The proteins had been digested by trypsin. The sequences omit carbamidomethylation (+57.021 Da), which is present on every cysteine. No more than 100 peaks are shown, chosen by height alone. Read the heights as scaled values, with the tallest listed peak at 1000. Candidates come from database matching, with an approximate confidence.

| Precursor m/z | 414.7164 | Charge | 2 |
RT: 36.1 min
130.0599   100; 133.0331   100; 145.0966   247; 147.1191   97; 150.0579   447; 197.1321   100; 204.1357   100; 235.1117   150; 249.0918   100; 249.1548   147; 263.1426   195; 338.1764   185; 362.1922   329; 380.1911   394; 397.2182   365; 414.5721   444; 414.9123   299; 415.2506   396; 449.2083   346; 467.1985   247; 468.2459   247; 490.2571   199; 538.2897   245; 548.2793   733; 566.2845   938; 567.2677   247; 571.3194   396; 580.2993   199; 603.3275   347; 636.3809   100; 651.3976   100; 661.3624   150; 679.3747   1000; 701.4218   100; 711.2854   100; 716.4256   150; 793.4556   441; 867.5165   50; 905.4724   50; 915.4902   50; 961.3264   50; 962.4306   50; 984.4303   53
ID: HELSVIM
Chance of being right: 50%
Other contenders: HELSVLM - 50%
I/L variants: identical fragment masses.
Interpreted peaks (first sequence): y1 = 150.0579; y2 = 263.1426; b3 = 380.1911; b6 = 679.3747; b4-H2O = 449.2083; b5-H2O = 548.2793; b6-H2O = 661.3624